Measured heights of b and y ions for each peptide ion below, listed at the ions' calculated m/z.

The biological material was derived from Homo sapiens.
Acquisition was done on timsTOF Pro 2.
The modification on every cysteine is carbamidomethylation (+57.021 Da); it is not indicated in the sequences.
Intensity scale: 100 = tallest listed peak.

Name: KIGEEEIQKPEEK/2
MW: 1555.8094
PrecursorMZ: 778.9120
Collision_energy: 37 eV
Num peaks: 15
428.25 95 b4
502.25 65 y4
557.29 78 b5
686.34 82 b6
758.40 100 y6
799.42 56 b7
871.49 56 y7
927.48 23 b8
1000.53 35 y8
1055.57 46 b9
1152.63 30 b10
1281.67 28 b11
1315.64 32 y11
1410.71 33 b12
1428.72 16 y12

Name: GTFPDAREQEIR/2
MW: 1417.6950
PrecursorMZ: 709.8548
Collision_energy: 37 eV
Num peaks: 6
288.20 100 y2
545.30 84 y4
674.35 78 y5
745.36 40 b7
1113.56 64 y9
1131.51 91 b10

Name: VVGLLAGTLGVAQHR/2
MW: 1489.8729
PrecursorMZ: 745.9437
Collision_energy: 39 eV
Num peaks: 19
256.17 64 b3
312.18 31 y2
369.25 100 b4
482.33 50 b5
511.27 36 y4
553.37 39 b6
610.34 34 y5
610.39 45 b7
667.36 42 y6
711.44 48 b8
780.45 13 y7
824.52 31 b9
881.50 15 y8
881.55 24 b10
938.52 41 y9
1009.55 72 y10
1122.64 34 y11
1179.71 45 b13
1292.74 6 y13

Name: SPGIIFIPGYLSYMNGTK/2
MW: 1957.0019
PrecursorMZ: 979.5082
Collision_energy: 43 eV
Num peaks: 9
242.11 100 b3
355.20 93 b4
419.22 81 y4
615.35 84 b6
728.43 60 b7
800.36 66 y7
913.44 69 y8
1230.58 36 y11
1343.67 21 y12

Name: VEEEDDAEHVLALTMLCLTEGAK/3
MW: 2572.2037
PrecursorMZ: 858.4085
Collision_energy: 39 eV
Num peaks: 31
229.12 51 b2
487.20 25 b4
505.26 29 y5
511.75 48 y9++
527.70 63 b9++
577.24 34 b10++
618.35 18 y6
654.34 35 y12++
669.30 64 b12++
725.84 43 b13++
776.36 34 b14++
778.38 17 y7
788.29 28 b7
828.94 34 y15++
891.46 27 y8
893.47 24 y16++
917.34 16 b8
1022.50 19 y9
1044.01 36 y19++
1054.40 30 b9
1108.53 36 y20++
1123.55 100 y10
1153.46 24 b10
1173.05 5 y21++
1236.63 25 y11
1237.57 35 y22++
1266.55 10 b11
1307.67 35 y12
1337.59 14 b12
1420.75 32 y13
1551.72 30 b14

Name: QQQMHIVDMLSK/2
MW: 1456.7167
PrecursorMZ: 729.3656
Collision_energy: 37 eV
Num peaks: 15
234.14 71 y2
257.12 16 b2
347.23 48 y3
385.18 46 b3
478.27 81 y4
593.30 40 y5
653.28 29 b5
692.36 35 y6
766.37 34 b6
805.45 53 y7
942.51 100 y8
980.46 14 b8
1073.55 13 y9
1111.50 31 b9
1201.61 13 y10

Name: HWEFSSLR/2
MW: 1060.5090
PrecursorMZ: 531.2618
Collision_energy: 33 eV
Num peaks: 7
324.15 34 b2
453.19 22 b3
600.26 20 b4
609.34 38 y5
738.38 100 y6
774.32 9 b6
924.46 16 y7

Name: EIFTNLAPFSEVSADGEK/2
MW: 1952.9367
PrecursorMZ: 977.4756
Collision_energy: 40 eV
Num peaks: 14
243.13 84 b2
390.20 59 b3
605.29 50 b5
606.27 100 y6
718.38 73 b6
789.41 74 b7
834.38 55 y8
921.42 74 y9
1033.54 68 b9
1068.48 51 y10
1120.57 35 b10
1165.54 24 y11
1236.57 49 y12
1349.66 26 y13

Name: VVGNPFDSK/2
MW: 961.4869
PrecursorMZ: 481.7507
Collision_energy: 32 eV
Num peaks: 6
349.17 90 y3
496.24 100 y4
593.29 87 y5
707.34 59 y6
764.36 79 y7
863.43 40 y8